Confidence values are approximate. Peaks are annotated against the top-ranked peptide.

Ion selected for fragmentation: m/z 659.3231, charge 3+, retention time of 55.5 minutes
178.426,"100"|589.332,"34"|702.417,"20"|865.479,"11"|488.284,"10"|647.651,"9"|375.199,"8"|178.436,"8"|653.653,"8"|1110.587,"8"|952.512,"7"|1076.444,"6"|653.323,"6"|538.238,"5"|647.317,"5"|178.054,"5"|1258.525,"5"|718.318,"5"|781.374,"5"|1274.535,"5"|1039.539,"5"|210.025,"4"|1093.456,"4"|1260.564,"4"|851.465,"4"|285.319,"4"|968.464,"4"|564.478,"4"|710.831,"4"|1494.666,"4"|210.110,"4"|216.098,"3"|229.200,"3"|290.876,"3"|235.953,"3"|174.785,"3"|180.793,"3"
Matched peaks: {"375.199": "y3 +T(fo)AR", "488.284": "y4 +L", "589.332": "y5 +T", "702.417": "y6 +L", "865.479": "y7 +Y", "952.512": "y8 +S", "1039.539": "y9 +S", "1110.587": "y10 +A", "216.098": "b2 +QS", "718.318": "b6-NH3", "653.323": "precursor-H2O+++", "653.653": "precursor-NH3+++"}
Proposed peptide: QSNNKYMASSYLTLT(fo)AR - high
Modifications: formylation on T15 | Elemental formula: C84H134N24O29S | Calculated monoisotopic mass: 1974.9469 Da | Precursor error: +0.3 ppm | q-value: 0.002 | Precursor neutral mass: 1974.947 Da | Residues whose order the peaks leave open: Q1-S2, N3-M7, T15-R17

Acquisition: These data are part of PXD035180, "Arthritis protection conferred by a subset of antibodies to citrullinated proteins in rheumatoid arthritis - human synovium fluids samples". Sampled organism(s): Homo sapiens. Experimental condition: material: synovial fluid, immunoprecipitated; clinical group: rheumatoid arthritis. Digest: trypsin. Fragment spectra were generated by HCD and measured on Orbitrap Fusion Lumos.